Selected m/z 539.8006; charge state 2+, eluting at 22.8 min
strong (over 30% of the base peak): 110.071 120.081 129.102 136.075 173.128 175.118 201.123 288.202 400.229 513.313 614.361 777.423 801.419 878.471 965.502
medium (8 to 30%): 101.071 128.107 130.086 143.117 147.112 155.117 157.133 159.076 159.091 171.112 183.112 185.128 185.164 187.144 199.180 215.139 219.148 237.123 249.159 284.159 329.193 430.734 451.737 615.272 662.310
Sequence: LSTYTIAGPR, probability 99%
PTMs: none; Calculated monoisotopic mass: 1077.5819 Da; Bonds covered: 8 of 9; Measured neutral mass: 1077.587 Da; Order not shown by the fragments: G8-P9
Interpreted peaks:
| m/z | ion |
|---|---|
| 175.12 | y1 |
| 329.19 | y3 |
| 400.23 | y4 |
| 513.31 | y5 |
| 614.36 | y6 |
| 777.42 | y7 |
| 878.47 | y8 |
| 965.50 | y9 |
| 201.12 | b2 |
| 430.73 | y8-H2O++ |
| 183.11 | b2-H2O |
| 284.16 | b3-H2O |
| 173.13 | a2 |
| 157.13 | internal IA-CO |
| 185.13 | internal IA |
| 187.14 | internal TI-CO |
| 215.14 | internal TI |
| 136.08 | Imm-Y |

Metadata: Digested with trypsin.